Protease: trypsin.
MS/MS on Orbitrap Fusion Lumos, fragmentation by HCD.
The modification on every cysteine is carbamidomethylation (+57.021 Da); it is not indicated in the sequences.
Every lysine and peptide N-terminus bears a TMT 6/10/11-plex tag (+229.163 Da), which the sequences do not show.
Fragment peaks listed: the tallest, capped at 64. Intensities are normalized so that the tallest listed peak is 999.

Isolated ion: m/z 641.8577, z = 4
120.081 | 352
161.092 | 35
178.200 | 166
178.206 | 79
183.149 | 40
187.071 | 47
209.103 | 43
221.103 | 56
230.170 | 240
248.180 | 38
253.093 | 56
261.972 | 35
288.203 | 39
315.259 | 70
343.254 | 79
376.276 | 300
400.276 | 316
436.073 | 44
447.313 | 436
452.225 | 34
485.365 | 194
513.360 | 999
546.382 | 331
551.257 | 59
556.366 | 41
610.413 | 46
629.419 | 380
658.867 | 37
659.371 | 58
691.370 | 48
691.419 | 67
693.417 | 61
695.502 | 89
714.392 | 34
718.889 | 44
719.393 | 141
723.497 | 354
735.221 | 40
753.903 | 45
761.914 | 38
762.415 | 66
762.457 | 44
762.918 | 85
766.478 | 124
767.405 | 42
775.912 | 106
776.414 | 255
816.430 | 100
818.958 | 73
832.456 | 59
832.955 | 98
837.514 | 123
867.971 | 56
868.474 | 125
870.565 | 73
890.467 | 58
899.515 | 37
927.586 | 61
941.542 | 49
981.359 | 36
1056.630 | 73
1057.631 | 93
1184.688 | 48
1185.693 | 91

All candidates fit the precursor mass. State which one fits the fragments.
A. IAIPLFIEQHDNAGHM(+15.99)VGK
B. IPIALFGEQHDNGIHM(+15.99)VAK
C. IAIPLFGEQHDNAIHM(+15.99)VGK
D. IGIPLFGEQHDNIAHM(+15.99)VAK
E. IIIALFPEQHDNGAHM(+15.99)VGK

D: IGIPLFGEQHDNIAHM(+15.99)VAK. A count of matched b and y ions gives 2 for A, 6 for B, 2 for C, 17 for D and 2 for E.

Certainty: 99%
Annotated peaks: b3+ (513.360); y2+ (447.313); y4-CH4SO+ (629.419); b5+ (723.497); imm. F (120.081); y3+ (546.382); b2+ (400.276); y1+ (376.276); intact tag (230.170); a3+ (485.365); y5-CH4SO+ (766.478); y6-CH4SO+ (837.514); b12++ (775.912); b13++ iso1 (832.955); b8+ iso1 (1057.631); a5+ (695.502); b1+ (343.254); b6+ (870.565); b8+ (1056.630); a1+ (315.259); y4+ (693.417); b7+ (927.586); b13++ (832.456); int. HD (253.093); b14++ (867.971); b9+ (1184.688); int. GE (187.071); b4+ (610.413); b11++ (718.889); int. AH (209.103); b12-NH3++ (767.405)